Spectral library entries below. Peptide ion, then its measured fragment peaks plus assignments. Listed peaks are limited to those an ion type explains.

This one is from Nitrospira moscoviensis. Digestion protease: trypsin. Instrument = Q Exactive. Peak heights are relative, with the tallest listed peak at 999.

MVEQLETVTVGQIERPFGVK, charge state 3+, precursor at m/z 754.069
203.120 999 a2
231.115 255 b2
353.180 112 EQL-H2O internal
357.175 75 VEQ internal
360.156 81 b3
371.191 74 EQL internal
665.877 85 y12²⁺
666.379 88 y12²⁺+i
703.426 70 y6
715.412 72 y13²⁺
765.928 81 y14²⁺
830.448 139 y15²⁺
832.462 116 y7
942.524 84 y17-NH3²⁺
945.540 112 y8
1073.608 108 y9
1130.630 451 y10
1229.676 126 y11
1330.736 268 y12
1530.849 88 y14
Est. probability: 0.99

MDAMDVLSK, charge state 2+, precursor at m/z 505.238
72.081 355 Imm-V
84.081 268 Imm-K-NH3
86.097 524 Imm-L/I
104.053 999 Imm-M
129.102 245 y1-H2O
130.086 138 y1-NH3
147.112 142 y1
173.128 56 LS-CO internal
187.071 66 DA internal
201.124 52 LS internal
215.101 51 DV internal
216.134 54 y2-H2O
219.079 153 a2
234.143 222 y2
247.073 298 b2
318.110 156 b3
346.139 40 MDV internal
347.228 209 y3
417.180 43 AMDV internal
433.136 112 DAMD internal
446.296 79 y4
561.321 77 y5
692.360 49 y6
763.396 85 y7
878.423 75 y8
Est. probability: 0.99